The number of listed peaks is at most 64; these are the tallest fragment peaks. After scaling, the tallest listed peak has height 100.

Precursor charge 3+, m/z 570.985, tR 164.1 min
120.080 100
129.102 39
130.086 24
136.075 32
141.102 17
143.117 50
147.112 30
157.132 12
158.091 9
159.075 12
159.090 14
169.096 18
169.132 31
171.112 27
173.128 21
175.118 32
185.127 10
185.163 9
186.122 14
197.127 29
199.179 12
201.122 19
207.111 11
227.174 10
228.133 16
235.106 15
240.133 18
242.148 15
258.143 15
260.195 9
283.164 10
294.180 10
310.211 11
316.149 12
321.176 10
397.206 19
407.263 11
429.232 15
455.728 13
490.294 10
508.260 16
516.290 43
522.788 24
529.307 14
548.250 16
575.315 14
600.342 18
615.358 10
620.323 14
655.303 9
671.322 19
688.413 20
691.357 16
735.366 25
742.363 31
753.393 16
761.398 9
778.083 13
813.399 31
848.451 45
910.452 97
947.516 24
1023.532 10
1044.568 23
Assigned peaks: 175.12 y1 +R | 508.26 y3 +FW | 671.32 y4 +Y | 742.36 y5 +A | 813.40 y6 +A | 910.45 y7 +P | 455.73 y7++ | 1023.53 y8 +L | 171.11 b2 +AV | 228.13 b3 +G | 575.32 b6 +LAY | 158.09 y1-NH3 | 143.12 a2 | 240.13 int. PAA | 242.15 int. GLA | 120.08 Imm-F | 136.08 Imm-Y | 159.09 Imm-W
Suggested sequence: AVGLAYILPAAYFWR (secure)
Elemental formula: C86H123N19O18; Monoisotopic mass: 1709.9293 Da; Explained intensity: 40%; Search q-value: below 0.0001; From protein: Heme A synthase COX15 (Cox15, Q8BJ03); Protein positions: 161-175; Species: Mus musculus; Neutral mass: 1709.933 Da

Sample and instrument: The biological source of the sample is Mus musculus. Experimental condition: genotype: wild type. Cleavage enzyme: trypsin. Precursors were fragmented using HCD; instrument: Q Exactive Plus.